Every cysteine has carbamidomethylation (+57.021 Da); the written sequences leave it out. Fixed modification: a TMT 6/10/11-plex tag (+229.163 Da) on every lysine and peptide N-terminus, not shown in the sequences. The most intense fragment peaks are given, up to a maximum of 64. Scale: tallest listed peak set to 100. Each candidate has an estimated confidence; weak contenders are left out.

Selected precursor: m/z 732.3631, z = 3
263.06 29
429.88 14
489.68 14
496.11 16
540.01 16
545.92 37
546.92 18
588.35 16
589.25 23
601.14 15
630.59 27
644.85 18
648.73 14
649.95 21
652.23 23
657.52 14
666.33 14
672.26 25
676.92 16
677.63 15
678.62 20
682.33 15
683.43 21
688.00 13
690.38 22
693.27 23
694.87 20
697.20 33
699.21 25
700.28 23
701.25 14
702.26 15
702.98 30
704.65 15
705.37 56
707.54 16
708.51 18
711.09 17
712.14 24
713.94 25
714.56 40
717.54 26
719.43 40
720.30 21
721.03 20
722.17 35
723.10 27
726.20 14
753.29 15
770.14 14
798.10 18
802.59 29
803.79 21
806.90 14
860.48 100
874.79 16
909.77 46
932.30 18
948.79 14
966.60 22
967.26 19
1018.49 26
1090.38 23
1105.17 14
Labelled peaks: 263.06 y2 +PF; 589.25 y5 +IVN; 702.98 y6 +N; 1018.49 y9 +SEV; 601.14 b3 +ELE; 1090.38 b7; 545.92 b7++; 697.20 b10++ +SSE; 860.48 b13++ +VNI; 909.77 b14++ +V
Candidate: ELEQM[Oxidation]DVSSEVNIVNPF
Reliability: 85%
Mods: oxidation on M5
Formula: C92[13C]4H152N21[15N]O34S
Explained intensity: 25%
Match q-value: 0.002
Protein's organism: Homo sapiens
Order not shown by the fragments: E1-E3, Q4-V7, S9-E10, P16-F17

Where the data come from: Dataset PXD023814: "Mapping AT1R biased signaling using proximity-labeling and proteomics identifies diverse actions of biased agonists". The origin of the sample is Homo sapiens. Recorded for this sample: material: cells (streptavidin-enriched proximity-labeled proteins); genotype: doxycycline-inducible AT1R-APEX overexpression; extract: biotin-streptavidin enrichment; method: TMT multiplexed labeling, Orbitrap. Digestion enzyme: trypsin. MS2 fragmentation method: CID. MS2 resolution: low (0.5 m/z tolerance).